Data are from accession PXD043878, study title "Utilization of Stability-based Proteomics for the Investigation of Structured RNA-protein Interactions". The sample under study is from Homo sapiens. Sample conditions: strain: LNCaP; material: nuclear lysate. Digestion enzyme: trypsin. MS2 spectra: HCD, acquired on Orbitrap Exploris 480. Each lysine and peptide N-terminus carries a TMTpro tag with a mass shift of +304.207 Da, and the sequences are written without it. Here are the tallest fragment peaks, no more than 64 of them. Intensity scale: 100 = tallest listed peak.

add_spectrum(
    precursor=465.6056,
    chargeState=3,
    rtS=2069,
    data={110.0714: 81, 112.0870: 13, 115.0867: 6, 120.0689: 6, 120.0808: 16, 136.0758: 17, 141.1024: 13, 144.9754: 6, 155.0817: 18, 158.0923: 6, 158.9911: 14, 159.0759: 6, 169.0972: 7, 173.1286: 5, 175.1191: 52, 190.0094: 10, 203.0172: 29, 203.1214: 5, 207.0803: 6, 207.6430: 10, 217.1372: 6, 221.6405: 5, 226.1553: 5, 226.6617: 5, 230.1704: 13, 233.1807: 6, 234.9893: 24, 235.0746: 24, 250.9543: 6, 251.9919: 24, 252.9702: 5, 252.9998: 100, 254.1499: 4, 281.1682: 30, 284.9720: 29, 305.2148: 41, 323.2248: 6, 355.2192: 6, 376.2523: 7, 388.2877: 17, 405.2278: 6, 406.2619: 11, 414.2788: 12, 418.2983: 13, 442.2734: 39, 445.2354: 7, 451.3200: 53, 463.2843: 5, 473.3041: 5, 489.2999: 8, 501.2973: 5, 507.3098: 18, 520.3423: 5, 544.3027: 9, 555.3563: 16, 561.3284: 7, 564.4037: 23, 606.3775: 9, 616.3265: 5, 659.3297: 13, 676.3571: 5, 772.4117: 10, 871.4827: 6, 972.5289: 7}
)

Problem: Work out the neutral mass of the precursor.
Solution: In daltons, 1393.795, from (m/z − 1.00728) × 3.

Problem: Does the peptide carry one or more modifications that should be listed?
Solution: No, nothing to report.

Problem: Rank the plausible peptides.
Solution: TTVLDVMRR
How sure: 99%

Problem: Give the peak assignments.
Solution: y1 = 175.1191; y4 = 561.3284; y4^2 = 281.1682; y5 = 676.3571; b1 = 406.2619; b2 = 507.3098; b3 = 606.3775; y1-NH3 = 158.0923; y3-NH3 = 445.2354; y4-NH3 = 544.3027; y5-NH3 = 659.3297; y6-NH3 = 772.4117; y7-NH3 = 871.4827; y8-NH3 = 972.5289; b2-H2O = 489.2999; imm(R-NH3) = 112.0870; tag ion = 305.2148

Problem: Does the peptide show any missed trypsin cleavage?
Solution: Missed cleavages: 1; C-terminal to R8.

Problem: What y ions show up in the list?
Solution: y1, y4 and y5.